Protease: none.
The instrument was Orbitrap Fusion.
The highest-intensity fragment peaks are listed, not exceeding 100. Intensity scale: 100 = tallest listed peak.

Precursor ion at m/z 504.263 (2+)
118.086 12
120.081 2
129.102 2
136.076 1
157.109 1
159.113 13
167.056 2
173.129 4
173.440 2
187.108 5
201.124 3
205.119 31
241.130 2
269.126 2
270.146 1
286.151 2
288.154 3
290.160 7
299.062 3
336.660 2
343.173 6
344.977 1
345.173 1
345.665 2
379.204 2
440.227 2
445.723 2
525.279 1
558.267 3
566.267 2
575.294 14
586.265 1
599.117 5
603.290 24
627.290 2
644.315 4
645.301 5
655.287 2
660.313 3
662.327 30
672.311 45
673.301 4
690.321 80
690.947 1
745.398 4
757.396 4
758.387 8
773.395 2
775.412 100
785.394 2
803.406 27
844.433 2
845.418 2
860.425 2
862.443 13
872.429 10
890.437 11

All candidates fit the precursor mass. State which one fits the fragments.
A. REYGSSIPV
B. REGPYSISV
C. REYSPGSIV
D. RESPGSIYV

B

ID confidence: 0.99
Labelled peaks: 118.086 [y1], 136.076 [imm. Y], 173.129 [internal-SI-CO], 187.108 [y2-H2O], 201.124 [internal-SI], 205.119 [y2], 269.126 [b2-NH3], 270.146 [internal-SIS-H2O], 286.151 [b2], 288.154 [internal-SIS], 336.660 [b6-H2O²⁺], 343.173 [b3], 345.665 [b6²⁺], 440.227 [b4], 445.723 [b8²⁺], 575.294 [a5], 586.265 [b5-NH3], 603.290 [b5], 662.327 [a6], 672.311 [b6-H2O], 673.301 [b6-NH3], 690.321 [b6], 775.412 [a7], 785.394 [b7-H2O], 803.406 [b7], 862.443 [a8], 872.429 [b8-H2O], 890.437 [b8]